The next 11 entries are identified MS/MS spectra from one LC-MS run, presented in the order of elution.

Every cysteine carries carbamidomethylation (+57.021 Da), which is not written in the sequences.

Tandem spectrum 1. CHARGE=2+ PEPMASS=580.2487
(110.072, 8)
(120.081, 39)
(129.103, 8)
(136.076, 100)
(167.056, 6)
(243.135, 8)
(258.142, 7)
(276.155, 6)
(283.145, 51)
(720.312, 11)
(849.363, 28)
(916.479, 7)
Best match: YFENSQDEK (prob. 90%)
Protein: 30S ribosomal protein S21, chloroplastic (LOC101248838, A0A3Q7F0J1)
Location: 127-135
Ion assignments:
Imm-F	120.08
y1-H2O	129.10
Imm-Y	136.08
y2-H2O	258.14
y2	276.16
a2	283.15
y6	720.31
y7	849.36

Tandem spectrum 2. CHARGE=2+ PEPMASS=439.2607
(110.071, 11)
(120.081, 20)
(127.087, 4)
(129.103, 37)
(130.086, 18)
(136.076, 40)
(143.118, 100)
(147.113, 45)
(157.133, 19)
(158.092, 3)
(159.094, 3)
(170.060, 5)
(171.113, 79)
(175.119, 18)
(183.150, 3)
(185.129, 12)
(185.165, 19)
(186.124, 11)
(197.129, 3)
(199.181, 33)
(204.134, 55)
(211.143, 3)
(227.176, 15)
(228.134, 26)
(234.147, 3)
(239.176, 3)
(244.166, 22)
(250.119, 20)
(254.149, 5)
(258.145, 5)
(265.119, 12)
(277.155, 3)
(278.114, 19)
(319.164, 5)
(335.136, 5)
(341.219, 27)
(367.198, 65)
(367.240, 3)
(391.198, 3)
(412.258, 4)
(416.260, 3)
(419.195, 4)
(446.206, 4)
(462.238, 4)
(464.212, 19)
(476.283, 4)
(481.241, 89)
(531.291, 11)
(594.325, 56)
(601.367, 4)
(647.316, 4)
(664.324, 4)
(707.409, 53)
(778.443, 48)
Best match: VALINYGK (prob. 99%)
Protein: Large ribosomal subunit protein eL14 domain-containing protein (LOC101252219, A0A3Q7J0J5)
Location: 12-19
Ion assignments:
y1-H2O	129.10
y1-NH3	130.09
Imm-Y	136.08
a2	143.12
y1	147.11
int(AL-CO)	157.13
b2	171.11
int(AL)	185.13
y2-H2O	186.12
int(LI-CO)	199.18
y2	204.13
int(LI)	227.18
int(IN)	228.13
int(NY-CO)	250.12
int(NY)	278.11
int(NYG)	335.14
int(LIN)	341.22
y3	367.20
int(INY)	391.20
int(ALIN)	412.26
y4-NH3	464.21
y4	481.24
y5	594.33
y6	707.41
y7	778.44

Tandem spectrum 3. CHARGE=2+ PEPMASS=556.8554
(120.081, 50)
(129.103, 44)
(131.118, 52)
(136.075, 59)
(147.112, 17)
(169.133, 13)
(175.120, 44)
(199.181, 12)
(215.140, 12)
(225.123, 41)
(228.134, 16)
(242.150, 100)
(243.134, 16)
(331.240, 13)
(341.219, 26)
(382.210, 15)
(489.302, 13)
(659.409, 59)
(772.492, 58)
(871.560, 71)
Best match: LQVLGLGTALK (prob. 99%)
Protein: Endoplasmic reticulum oxidoreductin-1 (A0A3Q7HDR2)
Location: 456-466
Ion assignments:
y1-H2O	129.10
y1	147.11
b2-NH3	225.12
int(QV)	228.13
b2	242.15
b3	341.22
y5	489.30
y7	659.41
y8	772.49
y9	871.56

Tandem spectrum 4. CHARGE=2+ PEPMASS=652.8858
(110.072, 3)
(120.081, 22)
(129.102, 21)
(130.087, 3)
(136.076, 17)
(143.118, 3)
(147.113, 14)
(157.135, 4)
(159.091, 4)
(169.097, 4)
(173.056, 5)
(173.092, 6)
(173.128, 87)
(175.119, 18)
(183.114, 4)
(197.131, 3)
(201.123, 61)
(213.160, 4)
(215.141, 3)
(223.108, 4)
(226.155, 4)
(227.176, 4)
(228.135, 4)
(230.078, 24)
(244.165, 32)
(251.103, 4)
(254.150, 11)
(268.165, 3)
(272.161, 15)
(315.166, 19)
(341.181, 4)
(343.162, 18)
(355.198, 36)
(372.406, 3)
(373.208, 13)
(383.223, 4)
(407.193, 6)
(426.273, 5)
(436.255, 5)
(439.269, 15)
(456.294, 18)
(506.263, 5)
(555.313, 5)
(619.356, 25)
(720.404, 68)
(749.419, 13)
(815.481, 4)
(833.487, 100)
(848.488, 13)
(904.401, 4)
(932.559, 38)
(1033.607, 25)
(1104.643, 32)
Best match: SIATVLTYPAIR (prob. 90%)
Protein: Peroxisomal adenine nucleotide carrier 1 (A0A3Q7EN55)
Location: 83-94
Ion assignments:
Imm-Y	136.08
int(PA)	169.10
int(AT)	173.09
a2	173.13
y1	175.12
b2-H2O	183.11
int(LT-H2O)	197.13
b2	201.12
int(VL)	213.16
int(LT)	215.14
a3	244.17
b3-H2O	254.15
b3	272.16
b4-H2O	355.20
b4	373.21
y4-NH3	439.27
y4	456.29
y5	619.36
y6	720.40
y7-H2O	815.48
y7	833.49
y8	932.56
y9	1033.61
y10	1104.64

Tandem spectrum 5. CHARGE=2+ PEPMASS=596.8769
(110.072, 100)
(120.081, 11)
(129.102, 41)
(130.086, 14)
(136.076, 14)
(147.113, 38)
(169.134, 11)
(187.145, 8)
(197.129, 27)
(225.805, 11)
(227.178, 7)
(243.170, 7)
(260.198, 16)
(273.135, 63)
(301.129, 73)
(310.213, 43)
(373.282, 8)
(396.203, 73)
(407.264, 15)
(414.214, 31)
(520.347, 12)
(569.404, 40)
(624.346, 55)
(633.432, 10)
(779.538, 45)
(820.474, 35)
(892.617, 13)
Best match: HYLPLPVILK (prob. 99%)
Protein: Beta-hexosaminidase (LOC101253853, A0A3Q7IRM3)
Location: 189-198
Ion assignments:
Imm-H	110.07
y1-H2O	129.10
y1-NH3	130.09
Imm-Y	136.08
y1	147.11
int(PV-CO)	169.13
int(PV)	197.13
int(IL)	227.18
y2-NH3	243.17
y2	260.20
a2	273.14
b2	301.13
int(LPV)	310.21
y3	373.28
b3-H2O	396.20
int(PLPV)	407.26
b3	414.21
int(PLPVI)	520.35
y5	569.40
b5	624.35
int(PLPVIL)	633.43
y7	779.54
b7	820.47
y8	892.62

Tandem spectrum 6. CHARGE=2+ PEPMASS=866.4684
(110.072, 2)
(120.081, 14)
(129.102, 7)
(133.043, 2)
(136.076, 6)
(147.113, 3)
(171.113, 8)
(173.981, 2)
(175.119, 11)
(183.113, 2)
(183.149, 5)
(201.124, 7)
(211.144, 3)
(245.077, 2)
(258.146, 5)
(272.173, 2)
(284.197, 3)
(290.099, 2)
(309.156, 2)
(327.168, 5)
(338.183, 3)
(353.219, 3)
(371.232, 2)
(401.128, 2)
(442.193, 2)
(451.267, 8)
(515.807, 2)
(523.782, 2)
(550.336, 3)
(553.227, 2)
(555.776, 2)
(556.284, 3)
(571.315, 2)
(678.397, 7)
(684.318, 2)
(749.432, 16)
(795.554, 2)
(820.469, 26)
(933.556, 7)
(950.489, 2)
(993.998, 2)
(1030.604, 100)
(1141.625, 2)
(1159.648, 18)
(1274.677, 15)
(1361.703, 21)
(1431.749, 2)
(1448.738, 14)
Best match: LGLSSDEPIAAQVLYR (prob. 99%)
Protein: AIG1-type G domain-containing protein (A0A3Q7J1E9)
Location: 82-97
Ion assignments:
Imm-Y	136.08
b2	171.11
y1	175.12
int(LS-H2O)	183.11
int(PI-CO)	183.15
int(LS)	201.12
int(PI)	211.14
int(DE)	245.08
int(GLS)	258.15
b3	284.20
int(SSD)	290.10
y2	338.18
b4-H2O	353.22
b4	371.23
y3	451.27
y9 2+	515.81
y4	550.34
y5	678.40
b7-H2O	684.32
y6	749.43
y7	820.47
y8	933.56
y9	1030.60
y10	1159.65
y11	1274.68
y12	1361.70
y13	1448.74

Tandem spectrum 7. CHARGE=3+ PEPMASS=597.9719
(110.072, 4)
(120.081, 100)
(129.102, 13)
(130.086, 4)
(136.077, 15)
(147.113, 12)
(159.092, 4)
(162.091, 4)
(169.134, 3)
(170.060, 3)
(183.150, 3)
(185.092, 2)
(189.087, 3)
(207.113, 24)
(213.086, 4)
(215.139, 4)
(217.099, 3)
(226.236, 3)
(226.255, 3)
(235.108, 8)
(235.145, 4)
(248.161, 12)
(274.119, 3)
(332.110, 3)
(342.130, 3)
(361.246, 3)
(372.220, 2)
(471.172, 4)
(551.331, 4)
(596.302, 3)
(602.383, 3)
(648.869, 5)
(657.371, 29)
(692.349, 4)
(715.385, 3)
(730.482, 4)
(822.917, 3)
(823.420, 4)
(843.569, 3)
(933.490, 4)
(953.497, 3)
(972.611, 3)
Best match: FSEDPDEEIKQLLTK (prob. 99%)
Protein: 3-hydroxyisobutyryl-CoA hydrolase (A0A3Q7GEV3)
Location: 139-153
Ion assignments:
Imm-F	120.08
y1-H2O	129.10
y1-NH3	130.09
y1	147.11
int(DP-CO)	185.09
a2	207.11
int(DP)	213.09
int(LT)	215.14
b2-H2O	217.10
b2	235.11
y2	248.16
int(SED)	332.11
int(EDP)	342.13
y3	361.25
int(PDEE)	471.17
y9 2+	551.33
y5	602.38
y11 2+	657.37
y6	730.48
y14 2+	822.92
y14 2+ M+1	823.42
y7	843.57
y8	972.61

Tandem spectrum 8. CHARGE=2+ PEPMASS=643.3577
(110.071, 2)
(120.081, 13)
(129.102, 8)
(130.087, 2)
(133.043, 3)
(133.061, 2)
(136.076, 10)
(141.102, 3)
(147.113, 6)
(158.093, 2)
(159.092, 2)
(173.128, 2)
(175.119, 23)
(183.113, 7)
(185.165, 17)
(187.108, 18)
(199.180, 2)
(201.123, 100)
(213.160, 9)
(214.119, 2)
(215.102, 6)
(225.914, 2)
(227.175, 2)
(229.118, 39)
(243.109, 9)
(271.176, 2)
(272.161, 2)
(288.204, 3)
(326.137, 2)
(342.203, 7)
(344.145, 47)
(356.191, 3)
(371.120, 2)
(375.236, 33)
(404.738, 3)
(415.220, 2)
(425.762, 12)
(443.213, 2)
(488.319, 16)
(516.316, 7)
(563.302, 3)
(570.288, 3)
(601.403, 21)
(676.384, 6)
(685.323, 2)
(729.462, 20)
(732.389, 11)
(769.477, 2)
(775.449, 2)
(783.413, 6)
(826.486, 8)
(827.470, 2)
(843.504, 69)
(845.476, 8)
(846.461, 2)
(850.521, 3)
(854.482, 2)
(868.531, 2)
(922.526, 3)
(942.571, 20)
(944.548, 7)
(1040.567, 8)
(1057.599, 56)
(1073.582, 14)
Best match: DIDVNQLISLR (prob. 99%)
Protein: Protein TIC110, chloroplastic (LOC101267641, A0A3Q7IWU6)
Location: 309-319
Ion assignments:
y1-NH3	158.09
y1	175.12
int(DV-CO)	187.11
int(LI-CO)	199.18
a2	201.12
int(VN)	214.12
int(DV)	215.10
int(LI)	227.18
b2	229.12
int(NQ)	243.11
y2-NH3	271.18
y2	288.20
b3-H2O	326.14
b3	344.15
int(NQL)	356.19
y3	375.24
a4	415.22
b4	443.21
y4	488.32
y5	601.40
y6	729.46
y7	843.50
y8	942.57
y9-NH3	1040.57
y9	1057.60
Probably mixed in: LVEVLTDLVER (2+, m/z 643.37): b2 213.16, b3 342.20, y4 516.32, y6 732.39, y7 845.48, y9 1073.58

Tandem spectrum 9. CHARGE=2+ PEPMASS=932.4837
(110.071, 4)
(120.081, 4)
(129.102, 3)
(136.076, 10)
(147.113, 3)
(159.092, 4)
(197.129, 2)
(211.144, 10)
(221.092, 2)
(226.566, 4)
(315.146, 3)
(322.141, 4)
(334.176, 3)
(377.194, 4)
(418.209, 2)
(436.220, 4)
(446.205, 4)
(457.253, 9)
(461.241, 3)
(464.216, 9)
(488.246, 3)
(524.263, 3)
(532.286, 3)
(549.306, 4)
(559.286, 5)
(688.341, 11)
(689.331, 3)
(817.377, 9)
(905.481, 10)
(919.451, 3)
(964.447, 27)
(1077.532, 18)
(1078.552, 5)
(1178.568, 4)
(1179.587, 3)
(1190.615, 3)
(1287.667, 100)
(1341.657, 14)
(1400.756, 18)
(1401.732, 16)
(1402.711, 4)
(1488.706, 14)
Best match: AATGYLPILFEGSSPGAGR (prob. 90%)
Protein: L-arabinokinase (A0A494G8P7)
Location: 982-1000
Ion assignments:
Imm-F	120.08
Imm-Y	136.08
int(LP)	211.14
int(GY)	221.09
int(TGY)	322.14
int(GYL)	334.18
a5	436.22
b5-H2O	446.21
y5	457.25
b5	464.22
b6-H2O	559.29
y8	688.34
y9	817.38
y10	964.45
y11	1077.53
y12	1190.62
y13	1287.67
y14	1400.76

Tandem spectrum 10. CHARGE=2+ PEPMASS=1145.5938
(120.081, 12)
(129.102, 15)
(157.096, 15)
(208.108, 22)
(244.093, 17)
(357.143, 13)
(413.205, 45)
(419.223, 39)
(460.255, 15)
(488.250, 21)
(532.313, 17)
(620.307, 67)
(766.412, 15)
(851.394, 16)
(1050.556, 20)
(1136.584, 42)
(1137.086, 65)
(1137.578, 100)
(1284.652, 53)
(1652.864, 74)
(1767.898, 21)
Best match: QPPSIDPSALFSGGGISFLTGNK (prob. 90%)
Protein: protein-serine/threonine phosphatase (LOC101256968, A0A3Q7G6Z5)
Location: 78-100
Ion assignments:
Imm-F	120.08
y1-H2O	129.10
b2-H2O	208.11
int(PSID)	413.21
y4	419.22
y5	532.31
b6-H2O	620.31
y7	766.41
y11	1050.56
prec-H2O 2+	1136.58
prec-NH3 2+	1137.09
y12	1137.58
y13	1284.65
y17	1652.86
y18	1767.90

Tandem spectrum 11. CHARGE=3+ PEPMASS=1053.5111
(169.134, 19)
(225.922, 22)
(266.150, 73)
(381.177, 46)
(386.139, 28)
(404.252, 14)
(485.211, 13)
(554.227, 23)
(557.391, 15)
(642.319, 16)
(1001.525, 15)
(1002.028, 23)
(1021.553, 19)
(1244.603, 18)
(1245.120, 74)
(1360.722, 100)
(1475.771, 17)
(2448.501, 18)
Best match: [Acetyl]-MDPVSVWGNEPLNTTDPEIFDLIEKEK (prob. 90%)
Protein: Serine hydroxymethyltransferase (LOC101259725, A0A3Q7JE99)
Location: 1-27
Ion assignments:
b3	386.14
y3	404.25
b4	485.21
b5-H2O	554.23
y17 2+	1001.53
y17 2+ M+1	1002.03
y8	1021.55
y21 2+	1244.60
y11	1360.72
y12	1475.77

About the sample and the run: The sample was prepared from Solanum lycopersicum. Conditions of this sample: strain: Micro-Tom; material: stamens from 10 mm floral buds. Proteolytic enzyme: trypsin. The instrument in this experiment was Q Exactive.